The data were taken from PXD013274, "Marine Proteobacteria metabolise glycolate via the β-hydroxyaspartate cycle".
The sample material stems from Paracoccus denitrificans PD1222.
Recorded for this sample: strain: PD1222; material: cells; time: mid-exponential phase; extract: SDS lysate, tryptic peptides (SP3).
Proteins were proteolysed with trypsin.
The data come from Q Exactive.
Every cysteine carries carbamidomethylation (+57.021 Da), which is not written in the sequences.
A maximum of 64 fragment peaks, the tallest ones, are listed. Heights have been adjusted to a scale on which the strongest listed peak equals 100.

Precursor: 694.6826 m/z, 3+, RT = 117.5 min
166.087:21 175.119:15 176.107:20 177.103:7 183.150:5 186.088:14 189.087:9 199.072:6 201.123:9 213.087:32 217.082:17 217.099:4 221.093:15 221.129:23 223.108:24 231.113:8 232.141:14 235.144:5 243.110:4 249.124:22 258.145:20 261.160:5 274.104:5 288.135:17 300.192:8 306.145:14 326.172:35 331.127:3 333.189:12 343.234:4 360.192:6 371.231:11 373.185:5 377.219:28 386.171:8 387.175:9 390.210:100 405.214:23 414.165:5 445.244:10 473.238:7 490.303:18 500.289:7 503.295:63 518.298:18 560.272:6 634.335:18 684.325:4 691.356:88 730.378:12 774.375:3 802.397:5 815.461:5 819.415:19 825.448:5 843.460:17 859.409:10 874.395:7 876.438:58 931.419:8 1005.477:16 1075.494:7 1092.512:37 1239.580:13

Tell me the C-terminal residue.
Arginine, R.

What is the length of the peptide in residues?
Length: 20 residues.

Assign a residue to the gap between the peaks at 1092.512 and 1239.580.
The gap amounts to 147.068; the matching residue is phenylalanine (F) at residue mass 147.068.

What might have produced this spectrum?
FTGVLPDLFSEGQGMIGTGR
Posterior probability: 0.99
Could also be: nothing close

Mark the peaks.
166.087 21 n/a
175.119 15 y1+
176.107 20 n/a
177.103 7 n/a
183.150 5 n/a
186.088 14 internal GQ
189.087 9 internal SE-CO
199.072 6 internal SE-H2O
201.123 9 n/a
213.087 32 internal PD
217.082 17 internal SE
217.099 4 n/a
221.093 15 n/a
221.129 23 a2+
223.108 24 n/a
231.113 8 b2-H2O+
232.141 14 y2+
235.144 5 n/a
243.110 4 internal GQG
249.124 22 b2+
258.145 20 internal TGV
261.160 5 internal LF
274.104 5 internal SEG
288.135 17 b3-H2O+
300.192 8 n/a
306.145 14 b3+
326.172 35 internal LPD
331.127 3 n/a
333.189 12 y3+
343.234 4 n/a
360.192 6 n/a
371.231 11 internal TGVL
373.185 5 y4-NH3+
377.219 28 a4+
386.171 8 n/a
387.175 9 n/a
390.210 100 y4+
405.214 23 b4+
414.165 5 n/a
445.244 10 n/a
473.238 7 internal PDLF
490.303 18 a5+
500.289 7 b5-H2O+
503.295 63 y5+
518.298 18 b5+
560.272 6 internal PDLFS
634.335 18 y6+
684.325 4 n/a
691.356 88 y7+
730.378 12 b7+
774.375 3 n/a
802.397 5 y8-NH3+
815.461 5 n/a
819.415 19 y8+
825.448 5 b8-H2O+
843.460 17 b8+
859.409 10 y9-NH3+
874.395 7 n/a
876.438 58 y9+
931.419 8 n/a
1005.477 16 y10+
1075.494 7 y11-NH3+
1092.512 37 y11+
1239.580 13 y12+

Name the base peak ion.
Peak m/z 390.210 -> y4+: the last 4 residues (GTGR), charge 1+.

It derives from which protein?
Cytochrome c-type biogenesis protein CcmE (ccmE, A1B946), residues 89 to 108.

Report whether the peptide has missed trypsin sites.
No.